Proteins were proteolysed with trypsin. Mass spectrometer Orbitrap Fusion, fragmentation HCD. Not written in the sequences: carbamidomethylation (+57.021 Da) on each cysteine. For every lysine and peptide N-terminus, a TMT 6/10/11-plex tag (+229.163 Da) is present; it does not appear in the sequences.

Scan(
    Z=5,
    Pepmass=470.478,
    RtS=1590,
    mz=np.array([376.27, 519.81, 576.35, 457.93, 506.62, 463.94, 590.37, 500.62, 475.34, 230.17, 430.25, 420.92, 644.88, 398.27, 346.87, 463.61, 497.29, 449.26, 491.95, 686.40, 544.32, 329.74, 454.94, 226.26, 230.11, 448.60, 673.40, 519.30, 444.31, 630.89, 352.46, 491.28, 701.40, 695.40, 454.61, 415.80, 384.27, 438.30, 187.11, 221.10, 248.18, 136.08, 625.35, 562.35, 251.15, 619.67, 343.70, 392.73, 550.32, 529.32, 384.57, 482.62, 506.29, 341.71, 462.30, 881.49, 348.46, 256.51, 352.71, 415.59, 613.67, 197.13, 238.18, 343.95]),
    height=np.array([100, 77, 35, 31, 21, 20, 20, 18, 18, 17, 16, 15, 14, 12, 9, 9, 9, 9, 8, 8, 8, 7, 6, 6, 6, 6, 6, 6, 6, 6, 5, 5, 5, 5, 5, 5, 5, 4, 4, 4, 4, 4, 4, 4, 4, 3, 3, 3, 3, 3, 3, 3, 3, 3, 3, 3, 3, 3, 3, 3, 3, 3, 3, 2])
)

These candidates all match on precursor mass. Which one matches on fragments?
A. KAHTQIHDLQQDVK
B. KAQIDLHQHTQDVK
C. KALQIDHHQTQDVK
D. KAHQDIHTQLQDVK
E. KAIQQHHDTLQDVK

Answer: D
b and y ion matches: 11 for A, 8 for B, 8 for C, 18 for D and 9 for E.

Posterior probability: 99%
Peak identities: 376.27 (y1); 519.81 (b5²⁺); 576.35 (b6²⁺); 506.62 (b9³⁺); 463.94 (b8³⁺); 590.37 (y3); 475.34 (y2); 230.17 (whole tag); 430.25 (b7³⁺); 644.88 (b7²⁺); 398.27 (b3²⁺); 346.87 (b5³⁺); 686.40 (b8-H2O²⁺); 544.32 (b10³⁺); 329.74 (b2²⁺); 230.11 (internal TQ); 701.40 (y4-NH3); 695.40 (b8²⁺); 625.35 (b12³⁺); 251.15 (internal IH); 384.57 (b6³⁺); 462.30 (b4²⁺); 238.18 (y2²⁺)